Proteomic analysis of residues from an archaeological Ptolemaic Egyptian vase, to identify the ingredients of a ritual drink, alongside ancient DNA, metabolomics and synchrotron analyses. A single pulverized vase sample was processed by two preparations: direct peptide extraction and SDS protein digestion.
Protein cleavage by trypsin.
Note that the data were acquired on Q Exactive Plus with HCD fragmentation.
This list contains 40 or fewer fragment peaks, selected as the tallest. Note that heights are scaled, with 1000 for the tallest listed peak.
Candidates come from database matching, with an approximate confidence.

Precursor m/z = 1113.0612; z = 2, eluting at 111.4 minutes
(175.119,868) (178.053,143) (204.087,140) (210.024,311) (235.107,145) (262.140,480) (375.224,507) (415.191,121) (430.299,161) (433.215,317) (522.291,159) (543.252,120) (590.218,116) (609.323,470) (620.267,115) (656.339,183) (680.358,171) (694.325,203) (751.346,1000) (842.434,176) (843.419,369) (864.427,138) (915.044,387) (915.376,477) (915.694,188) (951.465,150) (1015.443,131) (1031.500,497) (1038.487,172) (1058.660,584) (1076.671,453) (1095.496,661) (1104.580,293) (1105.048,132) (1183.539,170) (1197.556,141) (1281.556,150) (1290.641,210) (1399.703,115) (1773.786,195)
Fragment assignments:
- 262.14: y2
- 375.22: y3
- 522.29: y4
- 609.32: y5
- 680.36: y6
- 415.19: b3
- 543.25: b4
- 656.34: b5
- 842.43: b6
- 843.42: b14-H2O^2
- 1031.50: b17-NH3^2
Potential peptides:
1. EREQIK(cm)SLNNQFASFIDK 75%
2. other 25%
Observed mass: 2224.108 Da